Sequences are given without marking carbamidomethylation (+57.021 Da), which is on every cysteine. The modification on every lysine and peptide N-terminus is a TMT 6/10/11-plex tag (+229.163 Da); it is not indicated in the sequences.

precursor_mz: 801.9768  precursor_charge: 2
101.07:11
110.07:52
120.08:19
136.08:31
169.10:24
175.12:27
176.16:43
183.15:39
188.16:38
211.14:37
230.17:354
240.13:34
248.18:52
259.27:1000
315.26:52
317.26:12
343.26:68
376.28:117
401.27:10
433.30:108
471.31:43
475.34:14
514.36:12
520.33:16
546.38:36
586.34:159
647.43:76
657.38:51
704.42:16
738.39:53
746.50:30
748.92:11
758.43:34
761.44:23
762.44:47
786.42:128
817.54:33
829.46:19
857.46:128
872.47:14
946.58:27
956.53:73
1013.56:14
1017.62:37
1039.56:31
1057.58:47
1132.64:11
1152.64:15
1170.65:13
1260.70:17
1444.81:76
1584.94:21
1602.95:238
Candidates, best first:
1. LQDAEAVTIGK, 0.99
Mods: only the fixed ones | Molecular formula: C65[13C]8H125N15[15N]2O22 | Theoretical neutral mass: 1601.9394 Da | Bond coverage: 10 of 10 | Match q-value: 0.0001 | Organism: Bacillus subtilis | Measured neutral mass: 1601.939 Da
Fragment annotation: y(1) at 376.28, y(2) at 433.30, y(3) at 546.38, y(4) at 647.43, y(5) at 746.50, y(6) at 817.54, y(7) at 946.58, y(8) at 1017.62, y(9) at 1132.64, y(10) at 1260.70, b(1) at 343.26, b(2) at 471.31, b(3) at 586.34, b(4) at 657.38, b(5) at 786.42, b(6) at 857.46, b(7) at 956.53, b(8) at 1057.58, b(9) at 1170.65, b(8)-H2O at 1039.56, b(9)-H2O at 1152.64, a(1) at 315.26, a(5) at 758.43, a(6) at 829.46, parent at 1602.95, immonium Q at 101.07, intact tag at 230.17

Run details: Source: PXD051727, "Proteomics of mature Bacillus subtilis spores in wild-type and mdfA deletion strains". Source organism: Bacillus subtilis PY79. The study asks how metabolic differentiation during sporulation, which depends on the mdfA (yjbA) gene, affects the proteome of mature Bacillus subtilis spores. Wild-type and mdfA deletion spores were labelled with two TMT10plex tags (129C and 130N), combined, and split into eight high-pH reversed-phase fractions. The sample: strain: PY79; material: mature spores; extract: high pH reversed-phase peptide fraction; fraction: 3. Digestion protease: trypsin. MS/MS acquired on Orbitrap Fusion.